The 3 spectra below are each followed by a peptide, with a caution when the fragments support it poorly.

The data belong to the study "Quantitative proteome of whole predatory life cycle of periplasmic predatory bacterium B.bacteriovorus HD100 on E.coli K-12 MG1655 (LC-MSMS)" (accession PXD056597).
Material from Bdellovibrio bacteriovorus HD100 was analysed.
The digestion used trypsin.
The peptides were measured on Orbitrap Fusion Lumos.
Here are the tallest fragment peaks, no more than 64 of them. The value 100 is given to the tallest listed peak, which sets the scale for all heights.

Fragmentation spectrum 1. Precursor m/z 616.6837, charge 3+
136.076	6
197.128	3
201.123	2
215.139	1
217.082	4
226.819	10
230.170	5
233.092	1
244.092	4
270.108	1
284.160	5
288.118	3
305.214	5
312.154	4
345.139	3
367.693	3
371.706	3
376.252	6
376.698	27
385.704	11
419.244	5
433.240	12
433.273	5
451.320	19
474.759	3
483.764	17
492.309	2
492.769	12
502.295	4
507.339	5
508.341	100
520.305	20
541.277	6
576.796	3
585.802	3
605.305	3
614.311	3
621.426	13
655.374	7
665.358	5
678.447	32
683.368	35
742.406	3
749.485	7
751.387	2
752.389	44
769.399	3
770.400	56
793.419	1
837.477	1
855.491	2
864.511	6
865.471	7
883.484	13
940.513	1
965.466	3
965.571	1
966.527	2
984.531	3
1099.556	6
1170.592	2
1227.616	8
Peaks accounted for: 136.076 = Imm-Y, 197.128 = internal LT-H2O, 201.123 = internal SL, 215.139 = internal LT, 217.082 = internal TD, 244.092 = internal DAG, 270.108 = internal TDA-H2O, 288.118 = internal TDA, 305.214 = intact tag, 345.139 = internal TDAG, 376.252 = b(1), 433.273 = b(2), 451.320 = y(1), 492.309 = a(3), 502.295 = b(3)-H2O, 508.341 = y(2), 520.305 = b(3), 621.426 = y(3), 655.374 = a(4), 665.358 = b(4)-H2O, 678.447 = y(4), 683.368 = b(4), 742.406 = a(5), 749.485 = y(5), 752.389 = b(5)-H2O, 770.400 = b(5), 855.491 = a(6), 864.511 = y(6), 865.471 = b(6)-H2O, 883.484 = b(6), 966.527 = b(7)-H2O, 984.531 = b(7), 1099.556 = b(8), 1170.592 = b(9), 1227.616 = b(10)
Potential peptides:
  [+304.2071]-AGSYSLTDAGLGK[+304.2071] - high
Calculated monoisotopic mass: 1847.0286 Da; Error: +0.4 ppm; Bonds covered: 12 of 12; Residues the ladder does not order: none

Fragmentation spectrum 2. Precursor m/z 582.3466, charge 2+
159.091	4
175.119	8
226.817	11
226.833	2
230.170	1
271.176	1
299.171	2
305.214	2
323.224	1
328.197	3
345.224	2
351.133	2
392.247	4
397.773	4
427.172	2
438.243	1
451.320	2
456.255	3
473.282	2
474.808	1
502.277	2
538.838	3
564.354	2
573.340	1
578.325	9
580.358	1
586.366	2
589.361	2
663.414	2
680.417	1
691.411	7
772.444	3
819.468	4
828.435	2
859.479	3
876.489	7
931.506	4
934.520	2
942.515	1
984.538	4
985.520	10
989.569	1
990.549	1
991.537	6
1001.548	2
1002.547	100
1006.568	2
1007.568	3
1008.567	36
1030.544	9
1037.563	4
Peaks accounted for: 159.091 = Imm-W, 175.119 = y(1), 271.176 = y(2)-NH3, 299.171 = internal IQG, 305.214 = intact tag, 328.197 = y(3)-NH3, 345.224 = y(3), 392.247 = b(1), 456.255 = y(4)-NH3, 473.282 = y(4), 573.340 = precursor-H2O++, 578.325 = b(2), 586.366 = y(5), 663.414 = a(3), 691.411 = b(3), 772.444 = y(6), 819.468 = b(4), 876.489 = b(5), 989.569 = b(6)
Potential peptides:
  [+304.2071]-SWIQGIR - medium
  [+304.2071]-SWLQGIR - very low

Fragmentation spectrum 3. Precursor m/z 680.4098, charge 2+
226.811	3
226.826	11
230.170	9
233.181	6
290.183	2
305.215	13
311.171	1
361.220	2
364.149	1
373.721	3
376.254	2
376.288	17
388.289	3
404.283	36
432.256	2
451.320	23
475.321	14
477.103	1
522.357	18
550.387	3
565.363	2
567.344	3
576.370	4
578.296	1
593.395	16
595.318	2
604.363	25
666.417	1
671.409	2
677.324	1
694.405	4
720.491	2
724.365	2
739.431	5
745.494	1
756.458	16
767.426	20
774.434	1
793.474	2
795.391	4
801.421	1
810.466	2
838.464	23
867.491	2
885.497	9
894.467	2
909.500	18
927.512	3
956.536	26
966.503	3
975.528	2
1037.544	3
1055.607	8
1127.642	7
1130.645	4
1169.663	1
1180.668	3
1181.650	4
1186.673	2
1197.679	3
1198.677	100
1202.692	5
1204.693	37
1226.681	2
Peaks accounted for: 305.215 = intact tag, 364.149 = internal AEY, 376.288 = a(1), 404.283 = b(1), 451.320 = y(1), 475.321 = b(2), 522.357 = y(2), 576.370 = a(3), 593.395 = y(3), 604.363 = b(3), 671.409 = precursor-H2O++, 739.431 = y(4)-NH3, 756.458 = y(4), 767.426 = b(4), 810.466 = a(5), 838.464 = b(5), 867.491 = y(5)-H2O, 885.497 = y(5), 909.500 = b(6), 956.536 = y(6)
Potential peptides:
  [+304.2071]-VAEYAAK[+304.2071] - high
Calculated monoisotopic mass: 1358.8055 Da; Error: -0.3 ppm; Bonds covered: 6 of 6; Residues the ladder does not order: none
Looks chimeric with: [+304.2071]-VYVEGGK[+304.2071]/2 at m/z 680.41, with 565.363 = y(3), 567.344 = b(2), 666.417 = b(3), 694.405 = y(4), 793.474 = y(5)